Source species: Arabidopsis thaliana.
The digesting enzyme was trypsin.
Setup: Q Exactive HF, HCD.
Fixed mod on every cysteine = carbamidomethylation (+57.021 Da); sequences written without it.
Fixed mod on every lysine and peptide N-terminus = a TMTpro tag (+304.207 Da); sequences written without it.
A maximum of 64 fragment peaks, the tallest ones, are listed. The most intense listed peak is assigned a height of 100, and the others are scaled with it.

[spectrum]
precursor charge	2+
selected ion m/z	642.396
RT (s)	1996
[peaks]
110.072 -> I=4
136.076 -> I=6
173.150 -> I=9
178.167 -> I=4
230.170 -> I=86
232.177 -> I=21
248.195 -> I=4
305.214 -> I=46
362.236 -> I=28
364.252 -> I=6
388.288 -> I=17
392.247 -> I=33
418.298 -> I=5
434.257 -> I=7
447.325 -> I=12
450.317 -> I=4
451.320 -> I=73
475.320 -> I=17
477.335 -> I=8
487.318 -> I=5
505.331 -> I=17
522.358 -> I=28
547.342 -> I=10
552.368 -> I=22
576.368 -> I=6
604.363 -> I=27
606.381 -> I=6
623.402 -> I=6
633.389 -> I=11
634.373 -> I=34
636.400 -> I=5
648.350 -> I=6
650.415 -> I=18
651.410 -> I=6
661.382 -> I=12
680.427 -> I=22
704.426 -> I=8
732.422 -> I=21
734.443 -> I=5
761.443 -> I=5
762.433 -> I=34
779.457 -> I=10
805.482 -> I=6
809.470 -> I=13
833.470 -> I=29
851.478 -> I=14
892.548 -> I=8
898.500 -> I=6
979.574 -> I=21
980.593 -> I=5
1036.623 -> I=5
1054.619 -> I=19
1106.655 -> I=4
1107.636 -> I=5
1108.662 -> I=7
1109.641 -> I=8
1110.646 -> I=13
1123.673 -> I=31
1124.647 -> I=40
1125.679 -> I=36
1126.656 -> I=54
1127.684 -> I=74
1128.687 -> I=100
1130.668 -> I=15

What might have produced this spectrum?
GIEGATK (very high)

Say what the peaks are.
451.320 = y1; 552.368 = y2; 623.402 = y3; 680.427 = y4; 809.470 = y5; 362.236 = b1; 475.320 = b2; 604.363 = b3; 661.382 = b4; 732.422 = b5; 833.470 = b6; 606.381 = y3-17; 447.325 = a2; 576.368 = a3; 704.426 = a5; 633.389 = precursor-18(2+); 305.214 = tag ion

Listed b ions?
b1, b2, b3, b4, b5 and b6.

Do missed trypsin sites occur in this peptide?
No missed cleavages.

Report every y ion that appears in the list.
y1, y2, y3, y4 and y5.

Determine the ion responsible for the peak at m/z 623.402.
What appears at m/z 623.402 is y3, namely the last 3 residues (ATK), charge 1+.